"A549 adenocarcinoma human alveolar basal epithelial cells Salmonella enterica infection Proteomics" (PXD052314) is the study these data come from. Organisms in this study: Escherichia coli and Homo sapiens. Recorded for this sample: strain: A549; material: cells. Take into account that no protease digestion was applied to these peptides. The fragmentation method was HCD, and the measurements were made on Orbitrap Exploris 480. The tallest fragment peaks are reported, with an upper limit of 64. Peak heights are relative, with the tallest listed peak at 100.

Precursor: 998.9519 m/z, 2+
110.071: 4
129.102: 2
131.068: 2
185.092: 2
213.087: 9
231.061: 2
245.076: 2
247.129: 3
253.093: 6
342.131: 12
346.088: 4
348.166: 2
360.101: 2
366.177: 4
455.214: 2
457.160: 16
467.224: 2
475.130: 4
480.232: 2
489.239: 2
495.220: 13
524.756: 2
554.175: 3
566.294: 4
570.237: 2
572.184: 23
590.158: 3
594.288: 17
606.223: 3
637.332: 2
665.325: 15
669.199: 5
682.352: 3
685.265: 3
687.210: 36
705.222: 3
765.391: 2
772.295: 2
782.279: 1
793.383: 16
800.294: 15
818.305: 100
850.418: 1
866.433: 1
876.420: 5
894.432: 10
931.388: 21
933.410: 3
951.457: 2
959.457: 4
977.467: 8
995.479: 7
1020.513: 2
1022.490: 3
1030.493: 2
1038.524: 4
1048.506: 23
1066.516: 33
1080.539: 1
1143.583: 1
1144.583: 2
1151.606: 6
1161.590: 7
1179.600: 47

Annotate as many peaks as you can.
y2 +DL 247.129
y5 +EDD 606.223
y7 +PD 818.305
y8 +L 931.388
b2 +HD 253.093
b3 +L 366.177
b4 +E 495.220
b5 +V 594.288
b6 +A 665.325
b7 +Q 793.383
b8 +T 894.432
b9 +T 995.479
b10 +A 1066.516
b11 +L 1179.600
b17++ 933.410
y7-H2O 800.294
b3-H2O 348.166
b8-H2O 876.420
b9-H2O 977.467
b9-H2O++ 489.239
b10-H2O 1048.506
b10-H2O++ 524.756
b11-H2O 1161.590
a4 467.224
a5 566.294
a6 637.332
a7 765.391
a8 866.433
a10 1038.524
a11 1151.606
int(PD-CO) 185.092
int(PD) 213.087
int(DD) 231.061
int(DE) 245.076
int(PDE) 342.131
int(DDD) 346.088
int(DED) 360.101
int(LPDE) 455.214
int(DEDD) 475.130
int(PDEDD) 572.184
int(PDEDDD) 687.210
imm. H 110.071

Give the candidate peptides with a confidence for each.
HDLEVAQTTALPDEDDDL [confident]

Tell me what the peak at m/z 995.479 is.
m/z 995.479: b9, the first 9 residues (HDLEVAQTT), charge 1+.